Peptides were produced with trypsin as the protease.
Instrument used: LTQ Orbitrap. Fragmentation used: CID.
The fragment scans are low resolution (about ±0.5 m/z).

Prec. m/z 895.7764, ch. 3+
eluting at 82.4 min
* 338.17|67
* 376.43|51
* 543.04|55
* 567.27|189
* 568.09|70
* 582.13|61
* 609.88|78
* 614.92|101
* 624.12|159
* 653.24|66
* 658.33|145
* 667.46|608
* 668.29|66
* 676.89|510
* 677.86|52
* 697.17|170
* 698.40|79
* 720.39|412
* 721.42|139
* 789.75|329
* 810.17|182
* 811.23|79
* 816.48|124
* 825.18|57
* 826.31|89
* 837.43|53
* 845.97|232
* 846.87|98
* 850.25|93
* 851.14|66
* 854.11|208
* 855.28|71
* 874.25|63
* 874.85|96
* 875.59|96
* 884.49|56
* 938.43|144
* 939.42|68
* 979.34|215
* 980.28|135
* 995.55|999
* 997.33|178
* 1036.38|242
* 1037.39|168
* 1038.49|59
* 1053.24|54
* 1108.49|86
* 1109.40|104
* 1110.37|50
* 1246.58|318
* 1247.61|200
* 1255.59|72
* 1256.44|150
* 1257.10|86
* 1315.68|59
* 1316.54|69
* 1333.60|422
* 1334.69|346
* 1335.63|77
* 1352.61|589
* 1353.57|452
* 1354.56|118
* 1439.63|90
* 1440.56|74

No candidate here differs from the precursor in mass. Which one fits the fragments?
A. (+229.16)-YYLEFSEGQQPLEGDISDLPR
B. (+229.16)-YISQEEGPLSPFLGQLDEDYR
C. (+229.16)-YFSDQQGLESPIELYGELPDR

The answer is B. b and y ion matches: 0 for A, 20 for B and 0 for C.

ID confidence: very high, 99%
Annotation:
- y2, 338.17
- y4, 582.13
- y5, 697.17
- y6, 810.17
- y9, 1108.49
- y10, 1255.59
- y11, 1352.61
- y11^2+, 676.89
- y12, 1439.63
- y12^2+, 720.39
- y15^2+, 854.11
- b5, 850.25
- b6, 979.34
- b7, 1036.38
- b8^2+, 567.27
- b9, 1246.58
- b10, 1333.60
- b10^2+, 667.46
- b12^2+, 789.75
- b13^2+, 845.97
- b14^2+, 874.85
- b20^2+, 1256.44
- y14-H2O^2+, 816.48
- b10-H2O, 1315.68
- b10-NH3, 1316.54
- b10-H2O^2+, 658.33
- y7 or b15^2+, 938.43
- y6 isotope, 811.23
- b6 isotope, 980.28
- b7 isotope, 1037.39
- b9 isotope, 1247.61
- b10 isotope, 1334.69
- y11 isotope, 1353.57
- y12 isotope, 1440.56